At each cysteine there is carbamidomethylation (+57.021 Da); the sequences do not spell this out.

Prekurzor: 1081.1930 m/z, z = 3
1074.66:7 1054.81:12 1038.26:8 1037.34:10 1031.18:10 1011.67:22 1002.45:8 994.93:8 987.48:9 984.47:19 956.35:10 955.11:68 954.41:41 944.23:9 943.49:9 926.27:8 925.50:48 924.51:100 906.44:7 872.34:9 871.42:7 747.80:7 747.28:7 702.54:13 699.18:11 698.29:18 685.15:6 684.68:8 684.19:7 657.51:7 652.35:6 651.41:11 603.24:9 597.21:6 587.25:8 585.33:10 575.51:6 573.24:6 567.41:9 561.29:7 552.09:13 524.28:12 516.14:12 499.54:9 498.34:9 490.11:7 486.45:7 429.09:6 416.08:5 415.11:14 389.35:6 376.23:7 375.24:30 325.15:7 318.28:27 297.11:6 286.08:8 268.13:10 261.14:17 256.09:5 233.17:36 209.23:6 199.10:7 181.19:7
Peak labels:
375.24: y3+ +SLR
490.11: y4+ +D
561.29: y5+ +A
698.29: y6+ +H
924.51: y8+ +PE
1037.34: y9+ +I
954.41: y17++
1054.81: y19++ +SL
261.14: b2+ +PY
318.28: b3+ +G
415.11: b4+ +P
516.14: b5+ +T
603.24: b6+ +S
702.54: b7+ +V
872.34: b9+ +GL
987.48: b10+ +D
1074.66: b20++
498.34: b5-H2O+
233.17: a2+
585.33: b6-H2O+ or y15+++
943.49: b18++ or y26+++
376.23: y3+ 13C
925.50: y8+ 13C
1038.26: y9+ 13C
Interpretation: PYGPTSVGLDFSLPGMEHVYGIPEHADSLR (99%)
Mods: none
Formula: C146H217N37O45S
Error: +0.7 ppm
Explained intensity: 54%
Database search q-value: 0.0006
Source protein: Neutral alpha-glucosidase AB (Ganab, Q8BHN3)
Residues: 238-267
Organism: Mus musculus
Observed mass: 3240.557 Da

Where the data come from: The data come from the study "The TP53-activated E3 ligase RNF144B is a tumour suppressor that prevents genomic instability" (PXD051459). Sample species: Mus musculus. Digestion protease: trypsin. Run on Orbitrap Eclipse, fragmented with HCD. MS2 resolution: low (0.5 m/z tolerance).